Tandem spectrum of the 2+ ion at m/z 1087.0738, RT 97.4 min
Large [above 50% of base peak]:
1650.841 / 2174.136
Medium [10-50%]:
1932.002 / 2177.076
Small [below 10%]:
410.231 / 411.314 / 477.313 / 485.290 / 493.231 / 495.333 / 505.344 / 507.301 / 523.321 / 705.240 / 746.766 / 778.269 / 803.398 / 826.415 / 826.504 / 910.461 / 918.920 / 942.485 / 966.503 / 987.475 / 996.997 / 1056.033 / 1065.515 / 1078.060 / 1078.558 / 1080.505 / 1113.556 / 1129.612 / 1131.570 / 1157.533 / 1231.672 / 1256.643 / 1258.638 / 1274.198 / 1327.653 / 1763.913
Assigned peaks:
| m/z | ion |
|---|---|
| 942.49 | y8 |
| 1256.64 | y11 +QSV |
| 1650.84 | y15 |
| 1763.91 | y16 +L |
| 1932.00 | y18 +PA |
| 966.50 | y18^2+ |
| 523.32 | b5 |
| 1231.67 | b12 |
| 1078.06 | prec-18^2+ |
| 1078.56 | prec-17^2+ |
Potential peptides:
* LQPALPPEAQSVPELEEVAR (0.90)
Chemical formula: C96H157N25O32; Explained intensity: 46%; Protein match: RelA-associated inhibitor (PPP1R13L, Q8WUF5); Protein positions: 493-512; Observed mass: 2172.133 Da

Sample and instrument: The biological material was derived from Homo sapiens. The sample: material: esophageal biopsy. Proteolysis was carried out with trypsin. Data were collected on timsTOF Pro 2.